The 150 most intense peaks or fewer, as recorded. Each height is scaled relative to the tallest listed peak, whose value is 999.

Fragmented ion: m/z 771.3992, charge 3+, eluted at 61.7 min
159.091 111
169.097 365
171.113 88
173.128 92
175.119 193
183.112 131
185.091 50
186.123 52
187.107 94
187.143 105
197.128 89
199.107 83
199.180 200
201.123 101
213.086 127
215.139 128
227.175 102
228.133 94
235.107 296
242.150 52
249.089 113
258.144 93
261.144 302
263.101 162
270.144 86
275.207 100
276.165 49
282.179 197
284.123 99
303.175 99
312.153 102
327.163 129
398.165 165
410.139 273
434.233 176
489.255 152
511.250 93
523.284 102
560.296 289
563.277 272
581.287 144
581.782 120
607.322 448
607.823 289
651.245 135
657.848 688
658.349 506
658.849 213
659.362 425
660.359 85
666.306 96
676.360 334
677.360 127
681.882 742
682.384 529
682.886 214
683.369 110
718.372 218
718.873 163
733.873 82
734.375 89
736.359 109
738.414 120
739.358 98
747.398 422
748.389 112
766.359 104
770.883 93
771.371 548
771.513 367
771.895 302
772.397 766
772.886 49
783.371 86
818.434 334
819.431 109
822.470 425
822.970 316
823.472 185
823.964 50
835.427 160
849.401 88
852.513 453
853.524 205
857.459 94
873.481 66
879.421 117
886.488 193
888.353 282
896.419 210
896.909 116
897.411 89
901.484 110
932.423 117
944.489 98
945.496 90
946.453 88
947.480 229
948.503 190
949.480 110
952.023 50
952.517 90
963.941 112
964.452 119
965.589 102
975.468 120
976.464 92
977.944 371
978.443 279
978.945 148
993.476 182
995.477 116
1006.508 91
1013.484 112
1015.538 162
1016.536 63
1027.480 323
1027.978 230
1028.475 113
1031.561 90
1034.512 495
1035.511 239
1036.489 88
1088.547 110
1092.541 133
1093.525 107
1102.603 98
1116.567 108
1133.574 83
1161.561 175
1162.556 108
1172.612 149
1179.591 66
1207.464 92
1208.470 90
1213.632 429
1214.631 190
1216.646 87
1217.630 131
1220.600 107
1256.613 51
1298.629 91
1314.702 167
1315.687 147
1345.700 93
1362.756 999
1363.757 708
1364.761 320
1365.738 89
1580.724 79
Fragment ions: 275.207 -> y2 +KK, 852.513 -> y7, 965.589 -> y8 +L, 1362.756 -> y12, 681.882 -> y12 2+, 738.414 -> y13 2+ +I, 822.470 -> y15 2+ +PA, 952.023 -> y18 2+ +TGT, 263.101 -> b2 +DF, 410.139 -> b3 +M[Oxidation], 651.245 -> b6-H2O, 932.423 -> b9-H2O, 235.107 -> a2, 270.144 -> internal TPA, 282.179 -> internal PAI, 398.165 -> internal PGNE, 511.250 -> internal PGNEL, 682.384 -> y12 2+ 13C, 682.886 -> y12 2+ 13C2, 822.970 -> y15 2+ 13C, 823.472 -> y15 2+ 13C2, 853.524 -> y7 13C, 952.517 -> y18 2+ 13C, 1363.757 -> y12 13C, 1364.761 -> y12 13C2
Candidate: DFM[Oxidation]TGTPAIPGNELPMHVIKK
Probability correct: 90%
Other possibilities: none
PTMs: oxidation on M3; Molecular formula: C103H166N26O30S2; Calculated mass: 2311.1705 Da; Mass error: +2.3 ppm; Organism: Nasonia vitripennis

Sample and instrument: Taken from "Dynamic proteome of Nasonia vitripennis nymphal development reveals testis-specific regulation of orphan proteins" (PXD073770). The analysed material came from Nasonia vitripennis. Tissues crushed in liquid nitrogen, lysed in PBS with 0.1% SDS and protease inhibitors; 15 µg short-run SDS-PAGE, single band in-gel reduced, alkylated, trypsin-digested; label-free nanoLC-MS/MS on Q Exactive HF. Protein digestion was performed with trypsin. Instrument = Q Exactive HF.